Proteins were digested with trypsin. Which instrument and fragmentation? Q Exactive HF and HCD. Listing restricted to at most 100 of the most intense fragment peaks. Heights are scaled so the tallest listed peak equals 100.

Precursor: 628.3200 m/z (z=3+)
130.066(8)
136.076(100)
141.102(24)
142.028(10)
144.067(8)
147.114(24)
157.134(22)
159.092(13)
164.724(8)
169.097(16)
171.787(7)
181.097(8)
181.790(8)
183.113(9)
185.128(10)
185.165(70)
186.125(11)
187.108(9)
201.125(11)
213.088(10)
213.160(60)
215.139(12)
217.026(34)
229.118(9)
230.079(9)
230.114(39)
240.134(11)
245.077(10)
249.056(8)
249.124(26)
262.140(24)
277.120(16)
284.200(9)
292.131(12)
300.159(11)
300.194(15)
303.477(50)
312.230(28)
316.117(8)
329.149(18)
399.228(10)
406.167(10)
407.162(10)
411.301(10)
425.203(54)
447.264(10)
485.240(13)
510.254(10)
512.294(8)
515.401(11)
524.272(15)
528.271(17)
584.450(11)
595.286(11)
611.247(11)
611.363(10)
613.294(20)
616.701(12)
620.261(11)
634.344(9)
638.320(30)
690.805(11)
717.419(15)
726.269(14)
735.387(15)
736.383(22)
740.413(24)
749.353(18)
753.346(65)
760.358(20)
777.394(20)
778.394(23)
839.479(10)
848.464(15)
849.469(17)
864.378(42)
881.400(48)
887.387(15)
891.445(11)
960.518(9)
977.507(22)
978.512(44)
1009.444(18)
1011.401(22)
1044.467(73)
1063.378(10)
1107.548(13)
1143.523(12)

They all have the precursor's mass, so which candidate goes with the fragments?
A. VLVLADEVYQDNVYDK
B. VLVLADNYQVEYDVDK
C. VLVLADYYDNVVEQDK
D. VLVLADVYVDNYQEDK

A, VLVLADEVYQDNVYDK.

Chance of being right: 99%
Assigned peaks: 136.076 -> Y immonium, 1044.467 -> y8, 185.165 -> a2, 753.346 -> y6, 213.160 -> b2, 425.203 -> y3, 881.400 -> y7, 864.378 -> y7-NH3, 638.320 -> y5, 312.230 -> b3, 147.114 -> y1, 262.140 -> y2, 740.413 -> b7, 524.272 -> y4, 1143.523 -> y9, 839.479 -> b8, 316.117 -> int. ADE